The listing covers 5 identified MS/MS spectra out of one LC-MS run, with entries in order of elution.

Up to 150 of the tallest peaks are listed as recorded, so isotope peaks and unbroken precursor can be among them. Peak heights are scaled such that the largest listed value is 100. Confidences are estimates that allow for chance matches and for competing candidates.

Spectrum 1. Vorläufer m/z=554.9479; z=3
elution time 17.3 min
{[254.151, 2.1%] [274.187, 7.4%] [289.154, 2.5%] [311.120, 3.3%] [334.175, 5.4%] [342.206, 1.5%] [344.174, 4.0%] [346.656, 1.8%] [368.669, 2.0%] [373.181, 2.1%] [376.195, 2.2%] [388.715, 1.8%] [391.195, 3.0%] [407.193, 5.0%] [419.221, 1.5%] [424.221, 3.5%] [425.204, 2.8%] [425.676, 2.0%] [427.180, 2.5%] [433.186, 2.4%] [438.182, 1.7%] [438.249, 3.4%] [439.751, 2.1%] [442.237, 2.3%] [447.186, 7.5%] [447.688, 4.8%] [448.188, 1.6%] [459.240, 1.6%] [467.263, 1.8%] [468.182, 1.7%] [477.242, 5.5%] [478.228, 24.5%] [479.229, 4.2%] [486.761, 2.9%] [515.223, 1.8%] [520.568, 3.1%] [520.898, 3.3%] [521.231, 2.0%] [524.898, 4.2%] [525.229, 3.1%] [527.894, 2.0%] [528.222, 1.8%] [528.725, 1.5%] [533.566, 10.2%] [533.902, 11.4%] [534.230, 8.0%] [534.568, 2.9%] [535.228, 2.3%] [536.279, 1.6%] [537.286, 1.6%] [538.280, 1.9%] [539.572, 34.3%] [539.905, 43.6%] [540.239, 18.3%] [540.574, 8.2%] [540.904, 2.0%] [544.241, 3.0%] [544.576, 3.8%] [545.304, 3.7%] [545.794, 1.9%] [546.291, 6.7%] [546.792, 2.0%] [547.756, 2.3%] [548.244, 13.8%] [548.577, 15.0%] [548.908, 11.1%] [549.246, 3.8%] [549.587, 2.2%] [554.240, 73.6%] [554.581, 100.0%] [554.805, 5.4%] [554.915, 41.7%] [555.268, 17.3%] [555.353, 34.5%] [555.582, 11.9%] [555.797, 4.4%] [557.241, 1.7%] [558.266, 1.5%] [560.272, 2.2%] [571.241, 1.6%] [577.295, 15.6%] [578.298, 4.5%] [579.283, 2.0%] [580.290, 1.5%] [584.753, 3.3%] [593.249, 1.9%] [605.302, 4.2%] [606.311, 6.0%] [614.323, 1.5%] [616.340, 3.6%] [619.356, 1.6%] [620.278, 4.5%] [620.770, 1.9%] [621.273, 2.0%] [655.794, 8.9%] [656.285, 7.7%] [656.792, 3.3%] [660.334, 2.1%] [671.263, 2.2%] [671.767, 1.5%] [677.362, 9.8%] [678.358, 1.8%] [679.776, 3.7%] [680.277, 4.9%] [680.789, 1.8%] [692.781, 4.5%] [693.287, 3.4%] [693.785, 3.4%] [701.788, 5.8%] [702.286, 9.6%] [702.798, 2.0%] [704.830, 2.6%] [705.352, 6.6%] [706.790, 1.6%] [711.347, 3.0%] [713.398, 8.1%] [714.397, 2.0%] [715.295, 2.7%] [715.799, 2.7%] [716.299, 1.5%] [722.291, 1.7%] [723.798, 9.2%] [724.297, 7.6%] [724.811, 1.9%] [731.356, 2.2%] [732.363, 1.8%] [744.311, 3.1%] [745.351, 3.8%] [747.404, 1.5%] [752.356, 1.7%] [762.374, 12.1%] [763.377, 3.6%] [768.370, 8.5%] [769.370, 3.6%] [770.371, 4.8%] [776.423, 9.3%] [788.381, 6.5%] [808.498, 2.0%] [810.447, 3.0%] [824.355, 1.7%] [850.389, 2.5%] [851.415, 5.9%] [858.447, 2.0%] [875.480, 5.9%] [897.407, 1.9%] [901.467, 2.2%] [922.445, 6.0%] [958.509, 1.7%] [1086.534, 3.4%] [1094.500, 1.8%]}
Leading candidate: DLGKAESSLGQVSSER
Posterior probability: 0.90
Next best: nothing close
Peak annotations:
- 289.154: y5^2
- 344.174: y6-H2O^2
- 373.181: y3-H2O
- 391.195: y3
- 467.263: b5-H2O
- 478.228: y4
- 479.229: y4 M+1
- 560.272: y5-NH3
- 577.295: y5
- 578.298: y5 M+1
- 614.323: b6
- 705.352: y6
- 745.351: y7-NH3
- 762.374: y7
- 763.377: y7 M+1
- 770.371: b8-H2O
- 788.381: b8
- 901.467: b9

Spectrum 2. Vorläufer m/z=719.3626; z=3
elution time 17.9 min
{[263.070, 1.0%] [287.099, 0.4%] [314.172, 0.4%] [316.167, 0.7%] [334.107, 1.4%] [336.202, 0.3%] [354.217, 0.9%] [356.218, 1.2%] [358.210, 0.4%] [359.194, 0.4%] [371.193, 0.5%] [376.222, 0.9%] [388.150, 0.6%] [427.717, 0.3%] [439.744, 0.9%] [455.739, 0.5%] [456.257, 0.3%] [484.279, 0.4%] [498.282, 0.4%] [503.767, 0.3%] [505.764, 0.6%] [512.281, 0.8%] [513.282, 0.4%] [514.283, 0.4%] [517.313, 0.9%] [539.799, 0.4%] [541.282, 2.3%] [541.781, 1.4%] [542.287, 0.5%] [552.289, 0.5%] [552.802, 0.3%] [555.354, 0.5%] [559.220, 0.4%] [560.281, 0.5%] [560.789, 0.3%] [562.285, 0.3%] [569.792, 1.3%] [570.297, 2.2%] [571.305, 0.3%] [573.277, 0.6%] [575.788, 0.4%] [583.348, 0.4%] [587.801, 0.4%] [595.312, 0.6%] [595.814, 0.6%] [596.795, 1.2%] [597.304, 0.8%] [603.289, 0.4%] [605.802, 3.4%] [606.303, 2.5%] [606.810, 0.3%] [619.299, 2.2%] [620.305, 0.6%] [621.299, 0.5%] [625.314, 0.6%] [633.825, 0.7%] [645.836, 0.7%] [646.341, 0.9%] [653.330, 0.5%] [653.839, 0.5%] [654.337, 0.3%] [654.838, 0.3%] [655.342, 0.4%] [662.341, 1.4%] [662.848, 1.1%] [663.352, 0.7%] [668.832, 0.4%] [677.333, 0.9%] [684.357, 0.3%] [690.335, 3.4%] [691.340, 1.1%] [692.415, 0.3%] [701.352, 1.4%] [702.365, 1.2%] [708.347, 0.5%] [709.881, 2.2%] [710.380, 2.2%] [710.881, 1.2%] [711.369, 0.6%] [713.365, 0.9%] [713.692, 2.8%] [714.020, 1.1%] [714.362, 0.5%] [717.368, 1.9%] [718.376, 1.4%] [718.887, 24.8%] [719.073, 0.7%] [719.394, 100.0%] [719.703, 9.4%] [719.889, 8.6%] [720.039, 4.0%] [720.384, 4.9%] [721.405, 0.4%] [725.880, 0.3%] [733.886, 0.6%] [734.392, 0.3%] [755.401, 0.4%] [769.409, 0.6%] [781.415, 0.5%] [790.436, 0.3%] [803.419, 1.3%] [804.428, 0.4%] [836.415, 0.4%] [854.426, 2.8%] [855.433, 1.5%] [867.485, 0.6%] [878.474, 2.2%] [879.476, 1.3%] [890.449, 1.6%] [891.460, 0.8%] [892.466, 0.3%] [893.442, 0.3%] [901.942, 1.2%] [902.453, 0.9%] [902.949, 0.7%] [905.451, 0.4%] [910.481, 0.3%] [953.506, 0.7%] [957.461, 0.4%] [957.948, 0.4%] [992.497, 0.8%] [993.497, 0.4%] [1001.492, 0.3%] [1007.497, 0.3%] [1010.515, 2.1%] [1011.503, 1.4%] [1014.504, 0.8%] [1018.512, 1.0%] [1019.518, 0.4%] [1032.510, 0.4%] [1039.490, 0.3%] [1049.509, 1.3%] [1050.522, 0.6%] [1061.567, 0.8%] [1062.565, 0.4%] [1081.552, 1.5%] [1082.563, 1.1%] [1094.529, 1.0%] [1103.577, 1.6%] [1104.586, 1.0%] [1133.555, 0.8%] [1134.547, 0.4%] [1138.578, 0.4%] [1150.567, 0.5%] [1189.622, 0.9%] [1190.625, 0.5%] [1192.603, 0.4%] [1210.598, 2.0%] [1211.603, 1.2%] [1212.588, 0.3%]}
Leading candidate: KPQPSDKEIDQSLAGNLC[Carbamidomethyl]R
Posterior probability: 0.99
Next best: nothing close
Peak annotations:
- 336.202: b3-H2O
- 354.217: b3
- 455.739: b8^2
- 503.767: b9-NH3^2
- 512.281: b9^2
- 562.285: y4
- 569.792: b10^2
- 619.299: y5
- 620.305: y5 M+1
- 625.314: b11-NH3^2
- 633.825: b11^2
- 653.330: b6
- 654.337: b6 M+1
- 668.832: b12-NH3^2
- 677.333: b12^2
- 690.335: y6
- 691.340: y6 M+1
- 713.365: precursor-H2O^3
- 713.692: precursor-NH3^3
- 714.020: precursor-NH3^3 M+1
- 733.886: b13^2
- 734.392: b13^2 M+1
- 769.409: b14^2
- 781.415: b7
- 803.419: y7
- 804.428: y7 M+1
- 890.449: y8
- 891.460: y8 M+1
- 892.466: y8 M+2
- 893.442: b8-NH3
- 901.942: y16^2
- 910.481: b8
- 957.461: y17-NH3^2
- 1001.492: y9-NH3
- 1014.504: y18^2
- 1018.512: y9
- 1019.518: y9 M+1
- 1133.555: y10
- 1138.578: b10

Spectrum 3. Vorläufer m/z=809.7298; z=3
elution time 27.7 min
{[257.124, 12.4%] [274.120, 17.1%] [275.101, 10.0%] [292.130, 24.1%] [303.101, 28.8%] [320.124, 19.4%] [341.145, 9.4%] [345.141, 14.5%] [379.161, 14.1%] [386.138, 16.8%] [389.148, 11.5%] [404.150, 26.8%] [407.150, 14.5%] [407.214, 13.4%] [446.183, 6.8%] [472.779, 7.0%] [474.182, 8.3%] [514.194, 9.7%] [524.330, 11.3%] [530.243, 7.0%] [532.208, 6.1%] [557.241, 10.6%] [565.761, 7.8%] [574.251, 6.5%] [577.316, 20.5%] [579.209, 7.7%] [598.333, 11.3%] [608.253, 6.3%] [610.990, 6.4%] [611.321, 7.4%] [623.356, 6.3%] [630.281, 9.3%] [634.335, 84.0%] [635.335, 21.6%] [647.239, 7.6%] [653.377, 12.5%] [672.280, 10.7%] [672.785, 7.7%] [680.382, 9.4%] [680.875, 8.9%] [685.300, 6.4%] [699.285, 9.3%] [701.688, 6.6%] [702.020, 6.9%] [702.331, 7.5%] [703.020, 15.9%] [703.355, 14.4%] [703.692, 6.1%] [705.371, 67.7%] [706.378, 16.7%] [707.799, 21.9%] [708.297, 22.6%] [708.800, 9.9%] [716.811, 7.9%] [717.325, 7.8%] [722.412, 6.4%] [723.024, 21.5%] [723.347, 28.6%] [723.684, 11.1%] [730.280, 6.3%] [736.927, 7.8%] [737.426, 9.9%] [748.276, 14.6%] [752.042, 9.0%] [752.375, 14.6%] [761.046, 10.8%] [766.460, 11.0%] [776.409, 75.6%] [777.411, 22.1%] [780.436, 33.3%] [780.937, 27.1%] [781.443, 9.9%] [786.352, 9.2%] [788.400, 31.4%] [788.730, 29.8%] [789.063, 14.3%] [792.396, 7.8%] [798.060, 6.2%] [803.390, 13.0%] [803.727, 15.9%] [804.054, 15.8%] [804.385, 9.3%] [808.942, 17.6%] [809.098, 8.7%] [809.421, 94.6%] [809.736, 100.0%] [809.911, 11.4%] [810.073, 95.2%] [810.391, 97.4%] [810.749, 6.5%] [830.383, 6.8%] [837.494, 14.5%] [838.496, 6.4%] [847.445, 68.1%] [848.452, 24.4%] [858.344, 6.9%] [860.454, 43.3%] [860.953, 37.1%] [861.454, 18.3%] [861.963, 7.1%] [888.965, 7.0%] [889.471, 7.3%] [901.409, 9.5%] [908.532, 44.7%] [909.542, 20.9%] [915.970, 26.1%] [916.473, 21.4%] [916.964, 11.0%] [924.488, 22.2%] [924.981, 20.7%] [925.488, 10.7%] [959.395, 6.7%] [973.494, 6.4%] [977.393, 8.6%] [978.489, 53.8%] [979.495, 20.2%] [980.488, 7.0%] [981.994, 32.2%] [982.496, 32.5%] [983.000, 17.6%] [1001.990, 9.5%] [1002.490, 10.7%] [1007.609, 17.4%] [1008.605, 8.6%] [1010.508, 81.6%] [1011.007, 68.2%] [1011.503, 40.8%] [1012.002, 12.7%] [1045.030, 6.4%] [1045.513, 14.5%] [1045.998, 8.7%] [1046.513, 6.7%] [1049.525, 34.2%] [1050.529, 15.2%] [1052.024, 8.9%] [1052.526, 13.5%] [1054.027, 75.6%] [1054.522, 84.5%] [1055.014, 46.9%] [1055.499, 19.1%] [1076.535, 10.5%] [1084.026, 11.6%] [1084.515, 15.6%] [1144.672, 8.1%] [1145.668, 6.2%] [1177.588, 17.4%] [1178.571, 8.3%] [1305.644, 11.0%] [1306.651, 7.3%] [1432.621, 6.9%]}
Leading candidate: FLGM[Oxidation]GESMDKLEEFRPAGLAGR
Posterior probability: 0.90
Next best: nothing close
Peak annotations:
- 472.779: y9^2
- 722.412: y13^2
- 723.024: y20^3
- 788.400: precursor-CH4SO^3
- 788.730: precursor-CH4SO^3 M+1
- 789.063: precursor-CH4SO^3 M+2
- 809.736: precursor^3
- 810.073: precursor^3 M+1
- 888.965: y16^2
- 889.471: y16^2 M+1
- 981.994: y18^2
- 982.496: y18^2 M+1
- 983.000: y18^2 M+2
- 1052.024: y20-CH4SO^2
- 1052.526: y20-CH4SO^2 M+1
- 1084.026: y20^2

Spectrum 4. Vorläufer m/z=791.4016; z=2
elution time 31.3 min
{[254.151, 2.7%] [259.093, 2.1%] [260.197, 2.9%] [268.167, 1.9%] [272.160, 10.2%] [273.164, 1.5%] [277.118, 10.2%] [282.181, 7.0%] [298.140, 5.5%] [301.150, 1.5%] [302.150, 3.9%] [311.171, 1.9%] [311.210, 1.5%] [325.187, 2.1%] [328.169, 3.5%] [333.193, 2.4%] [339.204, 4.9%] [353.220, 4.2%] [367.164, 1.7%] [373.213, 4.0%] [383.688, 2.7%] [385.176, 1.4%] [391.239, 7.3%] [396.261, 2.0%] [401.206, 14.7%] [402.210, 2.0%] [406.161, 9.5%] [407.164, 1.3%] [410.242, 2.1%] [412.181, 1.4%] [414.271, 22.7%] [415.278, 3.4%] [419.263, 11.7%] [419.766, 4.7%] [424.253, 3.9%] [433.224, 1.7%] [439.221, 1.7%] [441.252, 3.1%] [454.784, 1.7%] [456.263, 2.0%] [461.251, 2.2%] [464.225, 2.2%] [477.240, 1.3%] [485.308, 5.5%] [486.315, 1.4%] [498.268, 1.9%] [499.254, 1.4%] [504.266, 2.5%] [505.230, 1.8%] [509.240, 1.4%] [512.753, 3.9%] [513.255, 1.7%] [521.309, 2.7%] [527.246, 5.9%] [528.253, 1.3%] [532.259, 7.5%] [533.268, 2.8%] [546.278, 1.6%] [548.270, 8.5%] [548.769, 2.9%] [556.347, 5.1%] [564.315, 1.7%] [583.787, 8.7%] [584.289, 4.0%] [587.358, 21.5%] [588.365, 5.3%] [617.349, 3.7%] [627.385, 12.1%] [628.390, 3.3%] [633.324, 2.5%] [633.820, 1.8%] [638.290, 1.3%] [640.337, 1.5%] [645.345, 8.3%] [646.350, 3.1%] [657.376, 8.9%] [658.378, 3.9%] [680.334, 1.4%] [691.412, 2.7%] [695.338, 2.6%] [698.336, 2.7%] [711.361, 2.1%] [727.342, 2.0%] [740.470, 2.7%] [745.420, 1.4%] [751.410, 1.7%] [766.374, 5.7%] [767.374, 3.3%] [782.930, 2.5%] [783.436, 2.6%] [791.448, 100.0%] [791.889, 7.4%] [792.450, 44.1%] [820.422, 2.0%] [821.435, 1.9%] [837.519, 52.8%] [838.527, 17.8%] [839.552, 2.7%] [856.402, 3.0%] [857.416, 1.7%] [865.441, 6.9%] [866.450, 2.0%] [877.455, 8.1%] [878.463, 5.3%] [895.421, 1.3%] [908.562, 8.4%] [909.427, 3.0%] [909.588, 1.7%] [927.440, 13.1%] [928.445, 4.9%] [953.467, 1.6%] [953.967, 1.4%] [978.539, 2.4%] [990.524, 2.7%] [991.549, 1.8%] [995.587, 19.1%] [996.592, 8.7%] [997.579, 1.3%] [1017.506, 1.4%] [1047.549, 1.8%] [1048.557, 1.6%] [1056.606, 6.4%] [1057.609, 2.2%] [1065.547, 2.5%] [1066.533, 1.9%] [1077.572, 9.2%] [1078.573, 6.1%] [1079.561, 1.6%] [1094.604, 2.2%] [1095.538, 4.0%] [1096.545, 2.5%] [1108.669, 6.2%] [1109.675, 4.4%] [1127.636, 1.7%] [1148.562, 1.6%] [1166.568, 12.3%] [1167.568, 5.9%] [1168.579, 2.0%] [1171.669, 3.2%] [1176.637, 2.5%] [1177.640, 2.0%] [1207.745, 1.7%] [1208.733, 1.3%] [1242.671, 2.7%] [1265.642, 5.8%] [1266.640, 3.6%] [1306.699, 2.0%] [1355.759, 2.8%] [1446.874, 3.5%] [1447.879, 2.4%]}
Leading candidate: FEEVSLGYPVQWK
Posterior probability: 0.90
Next best: nothing close
Peak annotations:
- 277.118: b2
- 333.193: y2
- 406.161: b3
- 407.164: b3 M+1
- 461.251: y3
- 505.230: b4
- 640.337: y5-NH3
- 657.376: y5
- 658.378: y5 M+1
- 877.455: y7
- 878.463: y7 M+1
- 1077.572: y9
- 1078.573: y9 M+1
- 1176.637: y10
- 1177.640: y10 M+1
Another precursor seems to contribute: SLAEPEASAAPAAVISAPIAAAPVAK (3+), giving b3 272.160, y4 414.271, y5 485.308, y6 556.347, y7 627.385, b7 698.336, y8 740.470, y9 837.519, b9 856.402, y10 908.562, b10 927.440, y11 995.587, b12 1095.538, y12 1108.669, b13 1166.568, y13 1207.745, b14 1265.642, y16 1446.874

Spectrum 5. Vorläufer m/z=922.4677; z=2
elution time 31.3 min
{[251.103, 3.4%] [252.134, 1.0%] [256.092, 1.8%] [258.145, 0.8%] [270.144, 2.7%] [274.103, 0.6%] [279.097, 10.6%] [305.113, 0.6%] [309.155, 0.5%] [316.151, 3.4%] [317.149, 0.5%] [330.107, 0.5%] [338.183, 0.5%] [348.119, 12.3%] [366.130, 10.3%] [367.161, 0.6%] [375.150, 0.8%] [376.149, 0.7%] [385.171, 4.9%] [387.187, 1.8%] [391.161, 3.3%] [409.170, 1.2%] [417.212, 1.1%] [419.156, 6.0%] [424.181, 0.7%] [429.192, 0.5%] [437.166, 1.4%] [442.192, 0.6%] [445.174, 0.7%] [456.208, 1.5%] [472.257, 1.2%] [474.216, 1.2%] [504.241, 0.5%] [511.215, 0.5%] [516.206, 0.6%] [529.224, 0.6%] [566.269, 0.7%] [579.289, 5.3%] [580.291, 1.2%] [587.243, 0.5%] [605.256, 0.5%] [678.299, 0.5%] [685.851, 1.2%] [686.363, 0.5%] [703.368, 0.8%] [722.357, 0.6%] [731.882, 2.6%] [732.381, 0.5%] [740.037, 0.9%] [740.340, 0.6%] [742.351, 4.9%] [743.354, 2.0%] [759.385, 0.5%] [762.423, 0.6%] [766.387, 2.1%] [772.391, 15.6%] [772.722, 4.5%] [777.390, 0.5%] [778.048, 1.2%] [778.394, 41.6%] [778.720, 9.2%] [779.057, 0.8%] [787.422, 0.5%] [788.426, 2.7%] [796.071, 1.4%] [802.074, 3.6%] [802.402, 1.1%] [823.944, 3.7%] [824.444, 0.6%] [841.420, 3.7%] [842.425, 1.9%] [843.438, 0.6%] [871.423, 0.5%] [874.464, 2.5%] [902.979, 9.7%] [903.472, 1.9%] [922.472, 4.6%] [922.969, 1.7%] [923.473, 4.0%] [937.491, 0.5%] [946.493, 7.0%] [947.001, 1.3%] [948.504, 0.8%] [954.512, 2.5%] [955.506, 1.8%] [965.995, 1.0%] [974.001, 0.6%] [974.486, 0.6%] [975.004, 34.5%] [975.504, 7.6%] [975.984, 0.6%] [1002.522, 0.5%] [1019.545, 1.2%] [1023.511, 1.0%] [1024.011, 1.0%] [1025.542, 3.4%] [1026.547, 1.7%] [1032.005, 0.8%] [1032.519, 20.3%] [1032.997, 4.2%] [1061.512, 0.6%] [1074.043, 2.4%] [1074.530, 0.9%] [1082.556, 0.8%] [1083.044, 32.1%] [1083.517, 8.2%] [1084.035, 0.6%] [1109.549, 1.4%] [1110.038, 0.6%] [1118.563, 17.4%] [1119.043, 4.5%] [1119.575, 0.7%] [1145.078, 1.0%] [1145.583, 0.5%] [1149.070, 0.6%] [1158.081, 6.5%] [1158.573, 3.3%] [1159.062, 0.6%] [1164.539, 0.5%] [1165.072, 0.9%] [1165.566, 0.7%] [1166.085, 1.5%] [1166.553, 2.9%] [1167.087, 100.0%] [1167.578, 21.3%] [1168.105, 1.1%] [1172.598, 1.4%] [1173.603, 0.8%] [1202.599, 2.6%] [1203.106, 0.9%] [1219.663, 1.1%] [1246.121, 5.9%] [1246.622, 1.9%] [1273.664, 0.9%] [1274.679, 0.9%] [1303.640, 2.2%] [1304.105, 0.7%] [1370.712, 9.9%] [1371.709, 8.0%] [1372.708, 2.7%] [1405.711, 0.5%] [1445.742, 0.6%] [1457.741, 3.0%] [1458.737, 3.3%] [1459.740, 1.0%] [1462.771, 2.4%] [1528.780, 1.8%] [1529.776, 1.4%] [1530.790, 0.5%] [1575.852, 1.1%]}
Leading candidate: SEVASPTFAIVYPYSGR
Posterior probability: 0.90
Next best: nothing close
Peak annotations:
- 316.151: b3
- 387.187: b4
- 456.208: b5-H2O
- 474.216: b5
- 579.289: y5
- 580.291: y5 M+1
- 742.351: y6
- 743.354: y6 M+1
- 841.420: y7
- 842.425: y7 M+1
- 954.512: y8
- 1025.542: y9
- 1026.547: y9 M+1
- 1273.664: y11
- 1370.712: y12
- 1371.709: y12 M+1
- 1372.708: y12 M+2
- 1457.741: y13
- 1458.737: y13 M+1
- 1459.740: y13 M+2
- 1528.780: y14
- 1529.776: y14 M+1
- 1530.790: y14 M+2

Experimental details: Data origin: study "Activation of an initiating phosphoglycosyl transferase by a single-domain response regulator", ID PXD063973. Species: Myxococcus xanthus DK 1622. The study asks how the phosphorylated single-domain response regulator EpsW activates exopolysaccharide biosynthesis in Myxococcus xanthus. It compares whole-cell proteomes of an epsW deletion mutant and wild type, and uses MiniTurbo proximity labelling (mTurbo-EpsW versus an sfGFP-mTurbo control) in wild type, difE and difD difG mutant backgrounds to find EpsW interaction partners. Experimental condition: strain: DK1622 background; material: cells. Enzymatic digestion was performed using trypsin. Precursors were fragmented using HCD; instrument: Orbitrap Exploris 480.